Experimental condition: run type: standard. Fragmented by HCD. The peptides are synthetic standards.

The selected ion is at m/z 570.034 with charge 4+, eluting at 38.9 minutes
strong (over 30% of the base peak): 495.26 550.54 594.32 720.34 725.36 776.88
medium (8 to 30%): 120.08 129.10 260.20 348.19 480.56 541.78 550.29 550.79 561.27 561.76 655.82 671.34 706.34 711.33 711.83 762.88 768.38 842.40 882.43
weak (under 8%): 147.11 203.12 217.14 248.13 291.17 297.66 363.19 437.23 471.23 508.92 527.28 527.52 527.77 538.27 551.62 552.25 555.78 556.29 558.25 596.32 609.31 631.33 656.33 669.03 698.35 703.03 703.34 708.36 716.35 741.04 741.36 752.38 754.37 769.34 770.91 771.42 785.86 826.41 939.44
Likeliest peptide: LWHTAC(cam)LGKENEIMVFGGSK, almost certain
PTMs: carbamidomethylation on C6
Residues whose order the peaks leave open: L1-H3, K9-N11, G18-S19
Explained peaks: b12++ = 720.34 | y7 = 725.36 | y6 = 594.32 | y5 = 495.26 | b13++ = 776.88 | y4 = 348.19 | b14++ = 842.40 | imm F = 120.08 | b12-H2O++ isotope = 711.83 | b12+++ = 480.56 | b12-H2O++ = 711.33 | b13-NH3++ = 768.38 | y1-H2O = 129.10 | b7 = 882.43 | b11++ = 655.82 | b6 = 769.34 | y1 = 147.11 | y7++ = 363.19 | y13++ = 698.35 | b3 = 437.23 | y5++ = 248.13 | b8 = 939.44 | b4 = 538.27 | b5 = 609.31 | y6++ = 297.66 | y3 = 291.17